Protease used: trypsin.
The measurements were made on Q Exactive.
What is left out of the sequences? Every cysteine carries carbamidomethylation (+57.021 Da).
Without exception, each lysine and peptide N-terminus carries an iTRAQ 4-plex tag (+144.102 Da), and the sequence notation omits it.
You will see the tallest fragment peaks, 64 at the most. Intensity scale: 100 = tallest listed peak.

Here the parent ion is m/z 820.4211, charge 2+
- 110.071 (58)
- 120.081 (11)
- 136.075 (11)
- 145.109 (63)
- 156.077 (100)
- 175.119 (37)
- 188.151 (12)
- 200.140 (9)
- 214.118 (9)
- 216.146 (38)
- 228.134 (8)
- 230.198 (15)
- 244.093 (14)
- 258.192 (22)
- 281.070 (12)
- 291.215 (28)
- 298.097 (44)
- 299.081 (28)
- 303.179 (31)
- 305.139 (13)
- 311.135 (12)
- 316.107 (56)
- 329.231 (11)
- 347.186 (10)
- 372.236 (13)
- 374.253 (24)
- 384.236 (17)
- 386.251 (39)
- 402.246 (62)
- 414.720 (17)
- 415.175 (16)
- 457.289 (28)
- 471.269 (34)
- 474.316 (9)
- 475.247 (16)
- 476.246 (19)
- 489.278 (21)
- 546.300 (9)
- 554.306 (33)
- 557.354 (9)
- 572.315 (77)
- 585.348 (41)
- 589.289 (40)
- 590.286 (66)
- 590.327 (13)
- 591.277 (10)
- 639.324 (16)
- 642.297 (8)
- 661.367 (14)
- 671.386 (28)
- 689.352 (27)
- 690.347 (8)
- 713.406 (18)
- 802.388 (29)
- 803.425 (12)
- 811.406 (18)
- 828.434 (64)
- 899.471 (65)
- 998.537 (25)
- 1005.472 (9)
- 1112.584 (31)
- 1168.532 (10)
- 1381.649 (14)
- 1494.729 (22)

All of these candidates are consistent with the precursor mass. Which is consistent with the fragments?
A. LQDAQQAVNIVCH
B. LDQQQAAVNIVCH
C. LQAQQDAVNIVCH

C; LQAQQDAVNIVCH. Per candidate, the matched b and y ions number 11 for A, 9 for B and 13 for C.

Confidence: almost certain
Peak labels: 110.071 Imm-H; 145.109 tag ion; 156.077 y1+; 230.198 a1+; 258.192 b1+; 298.097 y2-H2O+; 316.107 y2+; 386.251 b2+; 415.175 y3+; 457.289 b3+; 557.354 a4+; 585.348 b4+; 642.297 y5+; 713.406 b5+; 828.434 b6+; 899.471 b7+; 998.537 b8+; 1112.584 b9+